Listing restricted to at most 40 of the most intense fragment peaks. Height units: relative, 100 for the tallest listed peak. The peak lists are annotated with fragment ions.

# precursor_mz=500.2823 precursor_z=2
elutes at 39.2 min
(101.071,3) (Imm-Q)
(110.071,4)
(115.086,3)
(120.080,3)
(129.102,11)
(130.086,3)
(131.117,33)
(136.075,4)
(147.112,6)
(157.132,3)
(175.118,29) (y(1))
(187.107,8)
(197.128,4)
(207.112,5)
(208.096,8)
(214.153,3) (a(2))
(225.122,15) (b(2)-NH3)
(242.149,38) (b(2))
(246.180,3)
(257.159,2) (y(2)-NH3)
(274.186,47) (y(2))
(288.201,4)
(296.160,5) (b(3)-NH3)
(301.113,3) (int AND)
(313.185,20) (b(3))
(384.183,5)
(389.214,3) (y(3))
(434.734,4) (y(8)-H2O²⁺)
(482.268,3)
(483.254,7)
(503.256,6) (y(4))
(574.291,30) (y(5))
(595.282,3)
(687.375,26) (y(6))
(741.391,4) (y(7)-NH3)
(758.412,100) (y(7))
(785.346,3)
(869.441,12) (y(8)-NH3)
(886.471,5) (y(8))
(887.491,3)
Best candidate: LQAIANDVR
ID confidence: 0.99
Lower-ranked matches: none found
Mods: none; Molecular formula: C42H74N14O14; Precursor error: -0.8 ppm; Intensity explained: 74%; Backbone bonds with an ion: 8 of 8; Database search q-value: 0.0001; Protein: Gamma-glutamyl phosphate reductase (proA, Q9KPT9); Residues: 74-82; Organism: Vibrio cholerae; Residues the ladder does not order: none

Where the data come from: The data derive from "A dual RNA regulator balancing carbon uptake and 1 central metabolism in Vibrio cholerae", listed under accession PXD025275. The biological source of the sample is Vibrio cholerae O1 biovar El Tor str. N16961. Sample conditions: material: cell lysate immunoprecipitate; genotype: wild type with SPA-tagged vcdP over-expression plasmid; treatment: anti-FLAG pull-down; medium: LB; time: mid-log phase. Digestion of the proteins employed trypsin. Instrument: Q Exactive Plus, HCD.